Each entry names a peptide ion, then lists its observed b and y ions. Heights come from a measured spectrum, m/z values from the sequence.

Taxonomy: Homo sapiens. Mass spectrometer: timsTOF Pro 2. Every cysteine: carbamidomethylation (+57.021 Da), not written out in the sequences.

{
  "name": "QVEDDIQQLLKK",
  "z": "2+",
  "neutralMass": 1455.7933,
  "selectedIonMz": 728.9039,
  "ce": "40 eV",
  "peaks": {"228.134": [38, "b2"], "357.177": [39, "b3"], "388.292": [28, "y3"], "501.376": [89, "y4"], "587.231": [40, "b5"], "629.434": [34, "y5"], "700.315": [34, "b6"], "757.493": [59, "y6"], "828.373": [42, "b7"], "870.577": [28, "y7"], "956.432": [88, "b8"], "985.604": [18, "y8"], "1069.516": [28, "b9"], "1100.631": [44, "y9"], "1229.674": [11, "y10"], "1328.742": [100, "y11"]}
}

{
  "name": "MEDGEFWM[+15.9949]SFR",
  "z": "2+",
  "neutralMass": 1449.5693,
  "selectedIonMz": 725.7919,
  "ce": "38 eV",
  "peaks": {"261.090": [38, "b2"], "322.187": [95, "y2"], "376.117": [40, "b3"], "409.219": [26, "y3"], "433.139": [46, "b4"], "556.255": [56, "y4"], "562.181": [6, "b5"], "709.250": [21, "b6"], "742.334": [40, "y5"], "889.403": [100, "y6"], "895.329": [41, "b7"], "1018.445": [65, "y7"], "1075.467": [32, "y8"], "1129.396": [48, "b9"], "1190.494": [55, "y9"], "1319.536": [37, "y10"]}
}

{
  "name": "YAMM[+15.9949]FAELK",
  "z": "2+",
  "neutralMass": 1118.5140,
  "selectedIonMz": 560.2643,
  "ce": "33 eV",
  "peaks": {"366.148": [83, "b3"], "460.277": [100, "y4"], "513.184": [91, "b4"], "607.345": [70, "y5"], "754.380": [50, "y6"], "860.332": [52, "b7"], "885.421": [64, "y7"], "956.458": [75, "y8"]}
}

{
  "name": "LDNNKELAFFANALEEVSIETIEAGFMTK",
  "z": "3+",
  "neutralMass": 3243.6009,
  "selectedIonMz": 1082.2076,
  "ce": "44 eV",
  "peaks": {"783.371": [40, "y7"], "845.925": [71, "b15(2+)"], "1124.560": [100, "b20(2+)"], "1126.545": [41, "y10"], "1239.629": [68, "y11"], "1425.729": [22, "y13"]}
}

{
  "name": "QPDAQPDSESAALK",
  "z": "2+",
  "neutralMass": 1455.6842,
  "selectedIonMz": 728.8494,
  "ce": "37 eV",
  "peaks": {"331.234": [74, "y3"], "412.183": [44, "b4"], "540.241": [100, "b5"], "618.346": [94, "y6"], "917.457": [51, "y9"]}
}

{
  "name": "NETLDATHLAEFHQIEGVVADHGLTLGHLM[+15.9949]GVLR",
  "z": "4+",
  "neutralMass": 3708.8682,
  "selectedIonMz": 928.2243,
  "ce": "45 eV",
  "peaks": {"345.140": [56, "b3"], "498.243": [31, "b9(2+)"], "556.816": [50, "y10(2+)"], "573.251": [16, "b5"], "591.328": [65, "y5"], "644.289": [22, "b6"], "704.412": [24, "y6"], "710.398": [52, "y13(2+)"], "740.347": [69, "b13(2+)"], "803.430": [37, "y15(2+)"], "804.376": [100, "b14(2+)"], "841.471": [37, "y7"], "852.964": [50, "y16(2+)"], "860.918": [52, "b15(2+)"], "898.493": [44, "y8"], "902.499": [50, "y17(2+)"], "925.439": [33, "b16(2+)"], "995.479": [43, "b9"], "995.531": [99, "y19(2+)"], "1003.484": [72, "b18(2+)"], "1011.577": [47, "y9"], "1052.073": [49, "y20(2+)"], "1053.019": [62, "b19(2+)"], "1066.516": [13, "b10"], "1112.625": [38, "y10"], "1116.102": [53, "y21(2+)"], "1146.051": [46, "b21(2+)"], "1184.631": [70, "y22(2+)"], "1195.559": [65, "b11"], "1282.730": [26, "y12"], "1342.627": [23, "b12"]}
}